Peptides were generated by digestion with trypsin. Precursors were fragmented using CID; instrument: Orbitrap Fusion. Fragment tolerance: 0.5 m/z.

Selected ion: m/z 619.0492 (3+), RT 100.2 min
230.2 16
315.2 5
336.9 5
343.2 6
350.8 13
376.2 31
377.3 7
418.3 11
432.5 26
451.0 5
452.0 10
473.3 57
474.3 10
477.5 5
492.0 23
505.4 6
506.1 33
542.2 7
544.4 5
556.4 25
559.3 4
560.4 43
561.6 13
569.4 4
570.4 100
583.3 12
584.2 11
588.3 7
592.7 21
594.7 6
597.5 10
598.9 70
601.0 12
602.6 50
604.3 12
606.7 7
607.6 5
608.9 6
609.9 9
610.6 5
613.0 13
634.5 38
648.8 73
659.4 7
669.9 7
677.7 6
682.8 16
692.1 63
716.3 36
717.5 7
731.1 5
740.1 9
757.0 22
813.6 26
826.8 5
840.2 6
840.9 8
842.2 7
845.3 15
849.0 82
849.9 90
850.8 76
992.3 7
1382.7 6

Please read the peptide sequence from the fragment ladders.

The neutral mass calculated from the precursor m/z 619.0492 and charge 3+ is 1854.126 Da.

The y-ion series, read from the C-terminus, with a start of 19.018 (water plus a proton):
y1 376.2: +357.2 = K(+229.16)
y2 473.3: +97.1 = P
y3 560.4: +87.1 = S
y4 659.4: +99.0 = V
y5 716.3: +56.9 = G
y6 845.3: +129.0 = E
y7 992.3: +147.0 = F
What remains between the final y ion and the whole peptide (MH+)? 862.8 = a gap of unknown composition

The b series is read from the N-terminus and starts from a proton (1.007):
b1 343.2: +342.2 = L/I with the terminal +229.16
b ion 1382.7: +1039.5 = a gap of unknown composition
How far from the last b ion to MH+ minus water? 454.4 = a gap that could be K(+229.16) + P

The complement of y 992.3 lies 520.6 from b 343.2: a gap that could be K(+229.16) + Y

So far the sequence reads (tmt)-L(520.6 Da)FEGVSPK(tmt), with masses in place of the unread parts. L = Leu or Ile.

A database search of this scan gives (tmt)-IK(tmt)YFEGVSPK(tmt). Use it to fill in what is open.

K(tmt)Y accounts for the 520.6 gap (calc. 520.321).
The peptide's calculated mass is 1854.122 Da.

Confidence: confident
Peak identities: 376.2 is y1, 473.3 is y2, 560.4 is y3, 659.4 is y4, 716.3 is y5, 845.3 is y6, 992.3 is y7, 757.0 is y9²⁺, 343.2 is b1, 350.8 is b2²⁺, 432.5 is b3²⁺, 506.1 is b4²⁺, 570.4 is b5²⁺, 598.9 is b6²⁺, 648.8 is b7²⁺, 1382.7 is b8, 692.1 is b8²⁺, 542.2 is y3-H2O, 569.4 is y8-H2O²⁺, 682.8 is b8-H2O²⁺, 315.2 is a1, 613.0 is p-H2O³⁺, 377.3 is y1 13C, 474.3 is y2 13C, 561.6 is y3 13C